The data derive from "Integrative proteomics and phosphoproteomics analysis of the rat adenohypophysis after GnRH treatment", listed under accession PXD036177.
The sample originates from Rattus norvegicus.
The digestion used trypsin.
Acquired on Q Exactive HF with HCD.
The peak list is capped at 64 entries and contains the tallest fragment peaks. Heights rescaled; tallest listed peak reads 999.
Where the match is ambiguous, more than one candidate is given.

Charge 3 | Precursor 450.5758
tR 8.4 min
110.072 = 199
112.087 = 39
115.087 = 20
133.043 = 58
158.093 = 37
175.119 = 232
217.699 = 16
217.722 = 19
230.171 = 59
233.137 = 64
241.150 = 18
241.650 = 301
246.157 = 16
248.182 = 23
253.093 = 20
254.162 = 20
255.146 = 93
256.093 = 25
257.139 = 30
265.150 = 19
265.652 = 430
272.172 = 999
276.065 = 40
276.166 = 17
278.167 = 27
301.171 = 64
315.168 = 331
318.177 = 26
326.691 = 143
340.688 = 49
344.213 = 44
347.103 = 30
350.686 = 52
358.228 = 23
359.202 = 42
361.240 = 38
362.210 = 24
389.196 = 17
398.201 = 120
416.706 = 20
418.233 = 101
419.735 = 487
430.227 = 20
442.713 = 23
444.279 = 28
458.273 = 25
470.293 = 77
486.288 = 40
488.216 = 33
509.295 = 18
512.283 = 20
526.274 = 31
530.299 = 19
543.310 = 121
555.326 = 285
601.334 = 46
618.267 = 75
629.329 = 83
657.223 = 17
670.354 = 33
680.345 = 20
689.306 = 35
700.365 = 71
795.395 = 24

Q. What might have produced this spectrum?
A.
- [TMT6plex]-QQGHDPVSPR	0.99

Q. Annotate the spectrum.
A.
- H immonium, 110.072
- R-NH3 immonium, 112.087
- y1-NH3, 158.093
- y1, 175.119
- intact tag, 230.171
- internal-HD, 253.093
- y2-H2O, 254.162
- y2-NH3, 255.146
- y2, 272.172
- y5++, 278.167
- b4++, 340.688
- b1, 358.228
- y3, 359.202
- b5-H2O++, 389.196
- b5++, 398.201
- y4, 458.273
- b2, 486.288
- b3, 543.310
- y5, 555.326
- y6, 670.354
- b5, 795.395

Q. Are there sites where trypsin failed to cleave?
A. No.

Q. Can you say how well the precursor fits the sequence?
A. The computed m/z is 450.5756; the error is therefore +0.4 ppm.

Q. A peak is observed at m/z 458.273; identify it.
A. Peak at m/z 458.273, assigned y4: the last 4 residues (VSPR), charge 1+.